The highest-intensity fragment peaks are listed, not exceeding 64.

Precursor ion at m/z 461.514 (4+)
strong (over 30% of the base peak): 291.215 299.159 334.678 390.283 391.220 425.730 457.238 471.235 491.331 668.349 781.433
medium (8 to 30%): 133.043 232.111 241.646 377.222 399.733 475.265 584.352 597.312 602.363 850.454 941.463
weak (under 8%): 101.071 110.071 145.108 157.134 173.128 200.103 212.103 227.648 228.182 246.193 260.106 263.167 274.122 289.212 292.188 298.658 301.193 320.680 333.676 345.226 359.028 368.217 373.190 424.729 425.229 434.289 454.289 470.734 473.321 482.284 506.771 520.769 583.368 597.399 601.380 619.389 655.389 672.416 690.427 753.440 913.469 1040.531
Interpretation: (itraq4)-SLHDALC(cam)VLAQTVK(itraq4) (prob. 99%)
Elemental formula: C75[13C]6H139N21[15N]2O23S; Intensity explained: 70%; Cleavages seen: 12 of 13; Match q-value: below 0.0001; Measured neutral mass: 1842.027 Da
Ion assignments: [(334.68, "b5²⁺"), (291.22, "y1"), (299.16, "b4²⁺"), (471.24, "b7²⁺"), (390.28, "y2"), (668.35, "b5"), (391.22, "b6²⁺"), (491.33, "y3"), (781.43, "b6"), (133.04, "Imm-C(cam)"), (597.31, "b4"), (602.36, "y4-NH3"), (941.46, "b7"), (241.65, "b3²⁺"), (232.11, "C(cam)V-CO internal"), (301.19, "y4-H2O²⁺"), (520.77, "b8²⁺"), (482.28, "b3"), (101.07, "Imm-Q"), (690.43, "y5"), (145.11, "cleaved tag"), (672.42, "y5-H2O"), (345.23, "b2"), (619.39, "y4"), (110.07, "Imm-H"), (473.32, "y3-H2O"), (200.10, "AQ internal"), (753.44, "a6"), (454.29, "a3"), (601.38, "y4-H2O"), (260.11, "C(cam)V internal"), (1040.53, "b8"), (913.47, "a7"), (373.19, "LC(cam)V internal"), (274.12, "LC(cam) internal")]

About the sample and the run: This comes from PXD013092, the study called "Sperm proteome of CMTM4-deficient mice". This one is from Mus musculus. The digest was prepared with trypsin. Analysis was carried out on Q Exactive.